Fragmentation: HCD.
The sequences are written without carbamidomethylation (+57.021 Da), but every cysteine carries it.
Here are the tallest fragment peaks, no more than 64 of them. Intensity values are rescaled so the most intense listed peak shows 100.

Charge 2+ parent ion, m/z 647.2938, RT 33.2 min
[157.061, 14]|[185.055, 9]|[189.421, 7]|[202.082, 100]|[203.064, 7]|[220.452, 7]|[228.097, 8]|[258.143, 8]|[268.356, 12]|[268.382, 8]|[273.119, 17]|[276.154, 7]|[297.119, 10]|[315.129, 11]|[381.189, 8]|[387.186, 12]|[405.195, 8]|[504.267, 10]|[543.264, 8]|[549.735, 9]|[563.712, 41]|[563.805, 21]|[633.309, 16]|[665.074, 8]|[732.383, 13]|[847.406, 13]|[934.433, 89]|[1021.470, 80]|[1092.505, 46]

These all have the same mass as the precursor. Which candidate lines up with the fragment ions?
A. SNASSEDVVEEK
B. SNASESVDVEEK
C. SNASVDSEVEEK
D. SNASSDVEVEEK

D, namely SNASSDVEVEEK. Matched fragment ions of the b and y series: 9 for A, 8 for B, 9 for C and 11 for D.

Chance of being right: 0.99
Explained peaks:
* 202.082 = b2
* 934.433 = y8
* 1021.470 = y9
* 1092.505 = y10
* 273.119 = b3
* 633.309 = y5
* 732.383 = y6
* 847.406 = y7
* 387.186 = y3-H2O
* 504.267 = y4
* 185.055 = b2-NH3
* 405.195 = y3
* 258.143 = y2-H2O
* 276.154 = y2
* 203.064 = internal SD